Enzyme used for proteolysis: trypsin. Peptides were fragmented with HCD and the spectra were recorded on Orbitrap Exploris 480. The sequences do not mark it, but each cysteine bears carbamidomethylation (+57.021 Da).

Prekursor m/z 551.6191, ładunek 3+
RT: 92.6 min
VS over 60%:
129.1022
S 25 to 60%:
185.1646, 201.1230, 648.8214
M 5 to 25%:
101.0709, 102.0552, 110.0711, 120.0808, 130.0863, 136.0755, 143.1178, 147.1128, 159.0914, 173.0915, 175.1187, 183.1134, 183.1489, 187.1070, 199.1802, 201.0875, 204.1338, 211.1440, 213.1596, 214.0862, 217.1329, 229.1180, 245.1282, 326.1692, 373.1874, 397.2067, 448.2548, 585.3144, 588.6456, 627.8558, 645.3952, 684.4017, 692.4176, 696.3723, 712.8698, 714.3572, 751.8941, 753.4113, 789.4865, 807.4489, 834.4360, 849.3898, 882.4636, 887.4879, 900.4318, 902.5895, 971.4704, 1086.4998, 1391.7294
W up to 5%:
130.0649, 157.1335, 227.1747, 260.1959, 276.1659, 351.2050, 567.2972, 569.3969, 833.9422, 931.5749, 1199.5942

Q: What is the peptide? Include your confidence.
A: {"DIKPLDAWEHPFGK": "99%"}

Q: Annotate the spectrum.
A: Imm-E = 102.0552, Imm-H = 110.0711, Imm-F = 120.0808, y1-H2O = 129.1022, y1-NH3 = 130.0863, y1 = 147.1128, Imm-W = 159.0914, y2-NH3 = 187.1070, a2 = 201.1230, y2 = 204.1338, b2 = 229.1180, int PLD = 326.1692, y3 = 351.2050, int PLDA = 397.2067, y4 = 448.2548, y5 = 585.3144, y11++ = 648.8214, y12++ = 712.8698, y6 = 714.3572, b7 = 753.4113, y7 = 900.4318, y8 = 971.4704, y9 = 1086.4998, y10 = 1199.5942

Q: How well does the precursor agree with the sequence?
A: Calculated m/z: 551.6192; error: -0.2 ppm.